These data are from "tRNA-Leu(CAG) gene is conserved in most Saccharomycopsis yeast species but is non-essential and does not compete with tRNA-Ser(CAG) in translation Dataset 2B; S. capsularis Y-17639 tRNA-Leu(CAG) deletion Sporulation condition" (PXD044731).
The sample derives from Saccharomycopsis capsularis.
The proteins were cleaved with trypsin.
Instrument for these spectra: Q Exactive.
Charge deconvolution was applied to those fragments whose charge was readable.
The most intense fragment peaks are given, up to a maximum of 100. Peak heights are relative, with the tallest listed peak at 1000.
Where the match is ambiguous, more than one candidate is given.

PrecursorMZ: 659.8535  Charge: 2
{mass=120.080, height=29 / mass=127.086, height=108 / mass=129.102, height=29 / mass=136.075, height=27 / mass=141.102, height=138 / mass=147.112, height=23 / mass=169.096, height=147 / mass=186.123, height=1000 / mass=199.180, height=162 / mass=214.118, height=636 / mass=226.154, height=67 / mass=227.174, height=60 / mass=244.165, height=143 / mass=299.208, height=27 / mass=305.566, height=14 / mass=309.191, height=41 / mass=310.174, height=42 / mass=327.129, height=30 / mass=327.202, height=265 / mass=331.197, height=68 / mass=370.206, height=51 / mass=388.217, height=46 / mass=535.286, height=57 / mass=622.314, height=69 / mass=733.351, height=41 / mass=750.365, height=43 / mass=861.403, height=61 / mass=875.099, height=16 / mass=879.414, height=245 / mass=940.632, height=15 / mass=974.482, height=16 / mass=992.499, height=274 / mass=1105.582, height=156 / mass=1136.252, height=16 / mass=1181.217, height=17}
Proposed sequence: NVLIEQSFGSPK (very high)
Molecular formula: C59H95N15O19
Calculated monoisotopic mass: 1317.6929 Da
Backbone bonds with an ion: 10 of 11
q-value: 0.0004
Measured neutral mass: 1317.692 Da
Ion assignments:
120.080 imm F
129.102 y1-H2O
147.112 y1
186.123 a2
199.180 LI-CO internal
214.118 b2
226.154 y2-H2O
227.174 LI internal
244.165 y2
299.208 a3
309.191 b3-H2O
310.174 b3-NH3
327.202 b3
331.197 y3
370.206 y4-H2O
388.217 y4
535.286 y5
622.314 y6
733.351 y7-NH3
750.365 y7
861.403 y8-H2O
879.414 y8
974.482 y9-H2O
992.499 y9
1105.582 y10